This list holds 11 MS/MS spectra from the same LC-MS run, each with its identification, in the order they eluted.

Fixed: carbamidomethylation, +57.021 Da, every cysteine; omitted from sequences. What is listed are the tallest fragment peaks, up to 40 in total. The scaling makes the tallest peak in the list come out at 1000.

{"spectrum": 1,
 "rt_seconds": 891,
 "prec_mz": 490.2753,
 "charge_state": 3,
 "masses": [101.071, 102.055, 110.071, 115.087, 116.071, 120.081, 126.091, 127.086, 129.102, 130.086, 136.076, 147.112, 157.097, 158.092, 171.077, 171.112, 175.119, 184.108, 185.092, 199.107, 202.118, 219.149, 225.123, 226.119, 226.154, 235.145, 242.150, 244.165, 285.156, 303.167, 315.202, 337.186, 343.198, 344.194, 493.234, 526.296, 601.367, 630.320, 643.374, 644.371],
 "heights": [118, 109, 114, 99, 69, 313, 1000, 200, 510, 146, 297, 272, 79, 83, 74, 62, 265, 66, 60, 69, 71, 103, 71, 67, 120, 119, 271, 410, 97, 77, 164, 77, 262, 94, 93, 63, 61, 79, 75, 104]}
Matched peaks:
ion	m/z
y1 +K	147.112
y2 +P	244.165
b2 +VG	157.097
b3 +Q	285.156
y1-NH3	130.086
y2-H2O	226.154
y5-NH3(2+)	242.150
a2	129.102
immonium Q	101.071
immonium E	102.055
Top candidate: VGQAVETVGQAGKPK
Confidence in the match: 90%
Modified residues: none | Precursor mass error: -0.3 ppm | Bond coverage: 4 of 14 | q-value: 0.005 | Stretches of unproven order: V1-G2, A4-K13

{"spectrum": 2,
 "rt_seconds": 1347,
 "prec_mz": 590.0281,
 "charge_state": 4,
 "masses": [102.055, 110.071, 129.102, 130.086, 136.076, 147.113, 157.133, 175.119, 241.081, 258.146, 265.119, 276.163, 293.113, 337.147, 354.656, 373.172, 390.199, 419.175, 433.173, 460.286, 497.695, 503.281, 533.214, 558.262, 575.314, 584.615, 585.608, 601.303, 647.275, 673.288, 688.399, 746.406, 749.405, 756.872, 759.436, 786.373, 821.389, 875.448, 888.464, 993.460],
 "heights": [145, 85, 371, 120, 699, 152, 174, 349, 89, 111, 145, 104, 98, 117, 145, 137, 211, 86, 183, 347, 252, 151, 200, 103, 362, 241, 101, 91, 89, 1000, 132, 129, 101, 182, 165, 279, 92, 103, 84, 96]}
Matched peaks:
ion	m/z
y1 +K	147.113
y3 +NE	390.199
y4 +I	503.281
y7 +SGV	746.406
y8 +E	875.448
b5	558.262
b6 +D	673.288
b6(2+)	337.147
b7 +L	786.373
y1-H2O	129.102
y1-NH3	130.086
y2-H2O	258.146
y3-NH3	373.172
internal YE-CO	265.119
internal YE	293.113
immonium E	102.055
immonium Y	136.076
Top candidate: TREGNDLYEEM[Oxidation]KESGVINEK
Confidence in the match: 90%
Modified residues: oxidation on M11 | Precursor mass error: -0.8 ppm | Bond coverage: 8 of 19 | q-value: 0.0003 | Stretches of unproven order: T1-N5, Y8-K12, S14-V16, N18-E19

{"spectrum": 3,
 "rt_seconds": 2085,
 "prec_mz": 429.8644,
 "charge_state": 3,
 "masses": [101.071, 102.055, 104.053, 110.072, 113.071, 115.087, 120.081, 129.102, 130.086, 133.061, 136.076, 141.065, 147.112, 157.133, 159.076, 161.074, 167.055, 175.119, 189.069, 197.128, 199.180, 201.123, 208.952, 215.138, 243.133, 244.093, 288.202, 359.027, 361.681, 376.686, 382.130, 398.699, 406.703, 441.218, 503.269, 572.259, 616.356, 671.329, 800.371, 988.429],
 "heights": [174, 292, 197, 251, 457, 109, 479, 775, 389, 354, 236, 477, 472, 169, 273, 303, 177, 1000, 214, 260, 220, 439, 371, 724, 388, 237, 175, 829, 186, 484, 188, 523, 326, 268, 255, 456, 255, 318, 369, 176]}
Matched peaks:
ion	m/z
y1 +R	175.119
y3 +HE	441.218
y4 +M	572.259
y5 +V	671.329
y6 +E	800.371
y8 +GM	988.429
a2	159.076
immonium E	102.055
immonium M	104.053
immonium H	110.072
Top candidate: ADLGMEVMHER
Confidence in the match: 99%
Modified residues: none | Precursor mass error: -2.6 ppm | Bond coverage: 6 of 10 | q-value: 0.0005 | Stretches of unproven order: A1-L3, G4-M5, H9-E10

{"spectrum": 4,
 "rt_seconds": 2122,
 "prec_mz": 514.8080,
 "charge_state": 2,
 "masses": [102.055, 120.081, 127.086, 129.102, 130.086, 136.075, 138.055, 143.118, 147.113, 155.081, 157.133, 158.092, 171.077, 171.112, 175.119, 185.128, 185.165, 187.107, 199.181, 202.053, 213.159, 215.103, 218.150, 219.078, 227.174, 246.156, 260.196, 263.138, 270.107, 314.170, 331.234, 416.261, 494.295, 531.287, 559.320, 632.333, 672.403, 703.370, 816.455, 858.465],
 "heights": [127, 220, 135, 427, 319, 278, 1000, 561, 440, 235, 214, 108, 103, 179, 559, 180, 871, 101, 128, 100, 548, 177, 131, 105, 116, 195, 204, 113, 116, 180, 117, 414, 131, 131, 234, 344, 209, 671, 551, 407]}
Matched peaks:
ion	m/z
y1 +R	175.119
y2 +A	246.156
y4 +VA	416.261
y5 +D	531.287
y6 +T	632.333
y7 +A	703.370
y8 +I	816.455
b2 +VL	213.159
y1-NH3	158.092
a2	185.165
Top candidate: VLIATDVAAR
Confidence in the match: 99%
Modified residues: none | Precursor mass error: -1.1 ppm | Bond coverage: 7 of 9 | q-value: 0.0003 | Stretches of unproven order: V1-L2, V7-A8

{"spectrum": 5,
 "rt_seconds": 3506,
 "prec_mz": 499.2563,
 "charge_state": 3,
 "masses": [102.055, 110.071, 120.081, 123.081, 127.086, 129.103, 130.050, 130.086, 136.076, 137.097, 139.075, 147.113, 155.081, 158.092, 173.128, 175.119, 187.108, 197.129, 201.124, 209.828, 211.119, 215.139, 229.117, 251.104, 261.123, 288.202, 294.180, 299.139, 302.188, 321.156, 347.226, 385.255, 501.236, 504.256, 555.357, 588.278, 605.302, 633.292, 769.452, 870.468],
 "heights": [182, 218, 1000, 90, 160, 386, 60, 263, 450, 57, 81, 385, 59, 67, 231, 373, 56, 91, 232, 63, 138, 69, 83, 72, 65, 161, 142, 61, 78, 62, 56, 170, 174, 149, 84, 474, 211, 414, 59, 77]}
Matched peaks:
ion	m/z
y1 +K	147.113
y2 +F	294.180
b4	504.256
b5 +E	633.292
y1-H2O	129.103
y1-NH3	130.086
b2-NH3	211.119
a3	347.226
a5	605.302
immonium E	102.055
immonium F	120.081
Top candidate: ARFEELNNDLFK
Confidence in the match: 90%
Modified residues: none | Precursor mass error: +0.3 ppm | Bond coverage: 4 of 11 | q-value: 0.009 | Stretches of unproven order: A1-E4, L6-L10

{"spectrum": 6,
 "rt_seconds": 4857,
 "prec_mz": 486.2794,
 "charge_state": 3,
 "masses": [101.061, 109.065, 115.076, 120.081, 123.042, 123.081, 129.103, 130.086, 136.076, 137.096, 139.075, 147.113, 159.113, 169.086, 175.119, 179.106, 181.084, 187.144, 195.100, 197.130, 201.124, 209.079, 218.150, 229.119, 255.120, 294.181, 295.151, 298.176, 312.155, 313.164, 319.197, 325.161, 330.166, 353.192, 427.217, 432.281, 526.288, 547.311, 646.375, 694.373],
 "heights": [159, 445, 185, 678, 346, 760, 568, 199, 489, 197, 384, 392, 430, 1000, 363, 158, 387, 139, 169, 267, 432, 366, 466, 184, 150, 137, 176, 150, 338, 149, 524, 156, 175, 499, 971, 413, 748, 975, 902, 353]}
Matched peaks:
ion	m/z
y1 +K	147.113
y2 +A	218.150
y3 +T	319.197
y4 +L	432.281
y5 +D	547.311
y6 +V	646.375
b2 +VP	197.130
b3 +T	298.176
b5 +ID	526.288
y1-H2O	129.103
y1-NH3	130.086
y2-NH3	201.124
b7-H2O	694.373
internal TID-H2O	312.155
internal TID	330.166
internal PTID	427.217
Top candidate: VPTIDVSVVDLTAK
Confidence in the match: 99%
Modified residues: none | Precursor mass error: -1.4 ppm | Bond coverage: 9 of 13 | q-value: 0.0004 | Stretches of unproven order: V1-P2, I4-D5, V6-V8

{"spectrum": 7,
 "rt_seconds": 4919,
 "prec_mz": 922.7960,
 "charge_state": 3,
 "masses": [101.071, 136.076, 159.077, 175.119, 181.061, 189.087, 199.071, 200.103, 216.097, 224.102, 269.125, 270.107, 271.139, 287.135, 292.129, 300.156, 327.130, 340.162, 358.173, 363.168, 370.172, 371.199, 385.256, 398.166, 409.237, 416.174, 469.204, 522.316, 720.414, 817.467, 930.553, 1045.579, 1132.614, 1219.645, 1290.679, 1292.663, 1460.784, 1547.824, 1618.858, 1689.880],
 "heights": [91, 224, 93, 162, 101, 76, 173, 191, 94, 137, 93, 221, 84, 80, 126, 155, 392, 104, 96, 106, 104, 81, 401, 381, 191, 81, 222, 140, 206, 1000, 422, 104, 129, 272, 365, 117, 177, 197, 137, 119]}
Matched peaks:
ion	m/z
y1 +R	175.119
y3 +PI	385.256
y4 +H	522.316
y6 +PT	720.414
y7 +P	817.467
y7(2+)	409.237
y8 +L	930.553
y9 +D	1045.579
y10 +S	1132.614
y11 +S	1219.645
y12 +A	1290.679
y14 +GI	1460.784
y15 +S	1547.824
y16 +A	1618.858
y17 +A	1689.880
b5	416.174
b2-H2O	199.071
b3-H2O	270.107
b4-H2O	327.130
b5-H2O	398.166
b6-H2O	469.204
a2	189.087
internal SA	159.077
internal QA	200.103
internal SAG	216.097
internal QAA	271.139
internal SAGA	287.135
internal YQ	292.129
internal ALD	300.156
internal QAAS	358.173
internal AYQ	363.168
immonium Q	101.071
immonium Y	136.076
Top candidate: ESAGAALDAYQAASGIASSDLPPTHPIR
Confidence in the match: 99%
Modified residues: none | Precursor mass error: +1.5 ppm | Bond coverage: 15 of 27 | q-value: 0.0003 | Stretches of unproven order: E1-A5, A6-Q11, G15-I16, P23-T24, P26-I27

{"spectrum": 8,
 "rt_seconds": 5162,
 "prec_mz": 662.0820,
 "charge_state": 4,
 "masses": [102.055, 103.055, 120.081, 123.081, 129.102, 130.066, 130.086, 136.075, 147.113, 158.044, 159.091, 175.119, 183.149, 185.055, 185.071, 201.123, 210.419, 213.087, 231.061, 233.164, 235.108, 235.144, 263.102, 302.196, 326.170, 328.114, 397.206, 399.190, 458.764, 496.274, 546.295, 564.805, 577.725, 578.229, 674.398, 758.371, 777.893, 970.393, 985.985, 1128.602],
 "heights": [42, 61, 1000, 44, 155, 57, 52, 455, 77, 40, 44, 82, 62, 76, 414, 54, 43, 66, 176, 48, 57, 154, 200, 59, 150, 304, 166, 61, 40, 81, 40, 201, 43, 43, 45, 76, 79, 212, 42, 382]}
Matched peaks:
ion	m/z
y1 +R	175.119
y4 +ENK	546.295
y5 +K	674.398
y7(2+) +EI	458.764
y9 +PD	1128.602
y9(2+)	564.805
y13(2+)	777.893
a2	235.144
internal PD	213.087
internal DD	231.061
internal FD-CO	235.108
internal FD	263.102
internal PLD	326.170
internal PDD	328.114
internal PLDA	397.206
internal PLDAV	496.274
immonium E	102.055
immonium F	120.081
immonium Y	136.075
Top candidate: VYPLDAVFDAPDDVPDEIKENKR
Confidence in the match: 90%
Modified residues: none | Precursor mass error: -1.2 ppm | Bond coverage: 6 of 22 | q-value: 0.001 | Stretches of unproven order: V1-A10, P11-V14, P15-D16, E17-I18, E20-K22

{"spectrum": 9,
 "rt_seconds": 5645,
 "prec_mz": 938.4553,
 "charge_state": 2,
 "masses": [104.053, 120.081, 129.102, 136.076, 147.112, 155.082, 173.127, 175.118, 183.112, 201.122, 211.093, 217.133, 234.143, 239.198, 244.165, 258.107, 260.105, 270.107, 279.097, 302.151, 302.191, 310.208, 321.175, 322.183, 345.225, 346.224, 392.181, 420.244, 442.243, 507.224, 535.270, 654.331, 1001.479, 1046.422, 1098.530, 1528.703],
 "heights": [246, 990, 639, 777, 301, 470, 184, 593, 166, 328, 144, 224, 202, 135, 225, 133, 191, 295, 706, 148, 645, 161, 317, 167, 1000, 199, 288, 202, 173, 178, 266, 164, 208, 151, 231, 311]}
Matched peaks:
ion	m/z
y1 +K	147.112
y2 +S	234.143
y3 +S	321.175
y4 +V	420.244
y5 +D	535.270
y10	1098.530
b2 +VT	201.122
y1-H2O	129.102
b2-H2O	183.112
a2	173.127
internal GPF	302.151
internal PFFD	507.224
immonium F	120.081
Top candidate: VTEGPFFDTFTVDVSSK
Confidence in the match: 90%
Modified residues: none | Precursor mass error: +1.2 ppm | Bond coverage: 7 of 16 | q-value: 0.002 | Stretches of unproven order: V1-T2, E3-F7, D8-V12

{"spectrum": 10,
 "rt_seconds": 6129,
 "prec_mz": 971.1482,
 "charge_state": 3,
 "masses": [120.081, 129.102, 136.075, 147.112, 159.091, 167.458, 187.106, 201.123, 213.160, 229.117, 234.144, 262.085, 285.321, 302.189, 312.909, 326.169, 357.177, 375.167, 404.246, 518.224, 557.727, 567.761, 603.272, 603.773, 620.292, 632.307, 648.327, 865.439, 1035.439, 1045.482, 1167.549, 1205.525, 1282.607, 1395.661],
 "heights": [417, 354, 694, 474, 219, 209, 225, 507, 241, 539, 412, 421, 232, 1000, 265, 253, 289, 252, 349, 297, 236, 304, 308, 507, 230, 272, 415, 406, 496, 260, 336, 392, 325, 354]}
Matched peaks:
ion	m/z
y1 +K	147.112
y2 +S	234.144
y4 +GI	404.246
y9	865.439
y12 +SSQ	1167.549
y13 +D	1282.607
y14 +I	1395.661
b2 +NM[Oxidation]	262.085
b3 +I	375.167
b10	1035.439
b12 +VA	1205.525
y1-H2O	129.102
internal ADVA	357.177
immonium F	120.081
Top candidate: NM[Oxidation]ITGTSQADVAVLVIDSSQGGFEAGISK
Confidence in the match: 90%
Modified residues: oxidation on M2 | Precursor mass error: -1.8 ppm | Bond coverage: 11 of 28 | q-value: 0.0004 | Stretches of unproven order: N1-M2, T4-D10, V11-A12, V13-V15, S18-Q20, G21-A25, G26-I27

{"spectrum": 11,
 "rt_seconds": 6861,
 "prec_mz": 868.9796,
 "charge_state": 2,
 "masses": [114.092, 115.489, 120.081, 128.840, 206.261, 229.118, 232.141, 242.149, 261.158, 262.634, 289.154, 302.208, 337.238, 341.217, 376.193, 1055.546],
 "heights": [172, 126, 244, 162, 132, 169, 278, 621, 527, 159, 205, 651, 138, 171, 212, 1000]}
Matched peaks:
ion	m/z
y2 +GR	232.141
y11	1055.546
b2 +IQ	242.149
b3 +V	341.217
internal LD	229.118
Top candidate: IQVLDLPGIIEGAADGR
Confidence in the match: 90%
Modified residues: none | Precursor mass error: -1.3 ppm | Bond coverage: 4 of 16 | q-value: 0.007 | Stretches of unproven order: I1-Q2, L4-L6, P7-D15, G16-R17

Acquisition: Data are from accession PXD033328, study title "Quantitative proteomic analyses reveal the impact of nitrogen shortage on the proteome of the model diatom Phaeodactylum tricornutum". The sample material stems from Phaeodactylum tricornutum. Experimental condition: strain: Pt1 CCMP2561; material: cells; time: 7 days. Protease: trypsin. How were the spectra acquired? On Q Exactive HF, using HCD.